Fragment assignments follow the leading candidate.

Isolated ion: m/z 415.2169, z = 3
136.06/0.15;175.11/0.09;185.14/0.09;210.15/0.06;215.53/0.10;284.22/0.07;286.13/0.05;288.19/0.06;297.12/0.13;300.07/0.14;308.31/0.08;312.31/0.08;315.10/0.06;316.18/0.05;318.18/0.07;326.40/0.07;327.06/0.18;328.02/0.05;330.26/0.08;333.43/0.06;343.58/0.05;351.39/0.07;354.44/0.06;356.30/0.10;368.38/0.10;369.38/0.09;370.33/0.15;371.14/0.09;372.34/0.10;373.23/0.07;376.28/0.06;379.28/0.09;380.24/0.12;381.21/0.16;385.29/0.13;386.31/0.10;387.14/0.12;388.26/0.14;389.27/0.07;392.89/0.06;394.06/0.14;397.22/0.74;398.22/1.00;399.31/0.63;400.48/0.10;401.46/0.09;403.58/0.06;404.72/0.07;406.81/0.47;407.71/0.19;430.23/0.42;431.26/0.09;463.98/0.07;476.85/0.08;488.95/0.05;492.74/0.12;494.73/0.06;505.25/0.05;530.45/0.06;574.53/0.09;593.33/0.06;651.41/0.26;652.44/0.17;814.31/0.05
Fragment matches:
  430.23 y4
  593.33 y5
  297.12 y5^2
  476.85 y8^2
  651.41 b5
  326.40 b5^2
  814.31 b6
  315.10 y3-18
  136.06 imm(Y)
  431.26 y4 iso1
Possible peptides:
  YQVIFYPEGK	strong, 90%
Mods: none
Elemental formula: C61H86N12O16
Monoisotopic mass: 1242.6285 Da
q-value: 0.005
Observed mass: 1242.629 Da

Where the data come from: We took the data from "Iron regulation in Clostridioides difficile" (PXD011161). Sample origin: Clostridioides difficile 050-P50-2011. Experimental condition: material: cells (cytoplasmic proteome); genotype: wild type; treatment: low iron; dose: 0.2 µM iron; time: exponential growth phase; medium: Clostridium difficile minimal medium (CDMM). Proteins were subjected to digestion with trypsin. Precursors were fragmented using CID; instrument: LTQ Orbitrap Elite. The fragment scans are low resolution (about ±0.5 m/z).